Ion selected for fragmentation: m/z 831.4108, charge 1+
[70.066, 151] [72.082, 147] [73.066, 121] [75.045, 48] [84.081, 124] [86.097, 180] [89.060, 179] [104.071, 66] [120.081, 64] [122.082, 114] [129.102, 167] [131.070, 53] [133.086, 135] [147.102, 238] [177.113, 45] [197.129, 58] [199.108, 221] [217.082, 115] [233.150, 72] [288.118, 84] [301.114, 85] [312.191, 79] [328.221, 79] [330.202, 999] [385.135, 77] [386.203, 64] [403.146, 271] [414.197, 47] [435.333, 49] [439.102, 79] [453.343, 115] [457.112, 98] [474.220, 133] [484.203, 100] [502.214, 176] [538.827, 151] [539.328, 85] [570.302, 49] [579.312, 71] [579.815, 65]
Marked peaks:
70.066 → P immonium
72.082 → V immonium
86.097 → L/I immonium
197.129 → int. VP
199.108 → int. PT
217.082 → b2
233.150 → y2
288.118 → b3
312.191 → y3-H2O
330.202 → y3
385.135 → b4-H2O
403.146 → b4
474.220 → a5
484.203 → b5-H2O
502.214 → b5
Top candidate: SEADVPTL (prob. 98%)
Formula: C35H58N8O15 | Monoisotopic mass: 830.4022 Da | Precursor mass error: +1.6 ppm | Explained intensity: 54% | Bonds covered: 5 of 7 | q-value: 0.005 | Source protein: Transient receptor potential cation channel subfamily M member 2 (TRPM2, O94759) | Residues: 1205-1212 | Species: Homo sapiens | Observed mass: 830.404 Da

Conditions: The analysed material came from Homo sapiens. The peptides were analyzed without enzymatic digestion. MS instrument: Q Exactive | fragmentation: HCD.